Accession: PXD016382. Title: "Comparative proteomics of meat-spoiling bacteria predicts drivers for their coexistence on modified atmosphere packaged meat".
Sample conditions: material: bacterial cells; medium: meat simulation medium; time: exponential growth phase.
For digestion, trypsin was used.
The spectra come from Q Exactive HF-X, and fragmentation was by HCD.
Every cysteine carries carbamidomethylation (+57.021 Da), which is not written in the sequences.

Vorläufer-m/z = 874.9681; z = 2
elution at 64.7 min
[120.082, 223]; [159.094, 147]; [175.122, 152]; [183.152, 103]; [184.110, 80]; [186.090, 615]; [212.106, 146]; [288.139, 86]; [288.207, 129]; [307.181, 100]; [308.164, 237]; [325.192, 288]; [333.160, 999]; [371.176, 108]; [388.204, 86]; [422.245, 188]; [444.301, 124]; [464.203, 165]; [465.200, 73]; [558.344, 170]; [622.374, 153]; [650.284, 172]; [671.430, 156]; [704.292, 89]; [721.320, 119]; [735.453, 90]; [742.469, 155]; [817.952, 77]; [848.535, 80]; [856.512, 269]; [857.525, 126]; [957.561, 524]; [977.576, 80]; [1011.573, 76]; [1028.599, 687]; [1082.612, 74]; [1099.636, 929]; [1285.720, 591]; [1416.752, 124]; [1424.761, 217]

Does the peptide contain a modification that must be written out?
No, none.

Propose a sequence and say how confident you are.
ANFMWAATNALNGVLR, probable

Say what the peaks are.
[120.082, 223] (F immonium); [159.094, 147] (W immonium); [175.122, 152] (y1); [183.152, 103] (?); [184.110, 80] (?); [186.090, 615] (b2); [212.106, 146] (?); [288.139, 86] (?); [288.207, 129] (y2); [307.181, 100] (?); [308.164, 237] (?); [325.192, 288] (?); [333.160, 999] (b3); [371.176, 108] (?); [388.204, 86] (?); [422.245, 188] (?); [444.301, 124] (y4); [464.203, 165] (b4); [465.200, 73] (internal FMW); [558.344, 170] (y5); [622.374, 153] (?); [650.284, 172] (b5); [671.430, 156] (y6); [704.292, 89] (b6-NH3); [721.320, 119] (b6); [735.453, 90] (?); [742.469, 155] (y7); [817.952, 77] (?); [848.535, 80] (?); [856.512, 269] (y8); [857.525, 126] (?); [957.561, 524] (y9); [977.576, 80] (?); [1011.573, 76] (y10-NH3); [1028.599, 687] (y10); [1082.612, 74] (y11-NH3); [1099.636, 929] (y11); [1285.720, 591] (y12); [1416.752, 124] (y13); [1424.761, 217] (?)

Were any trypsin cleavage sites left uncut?
Zero.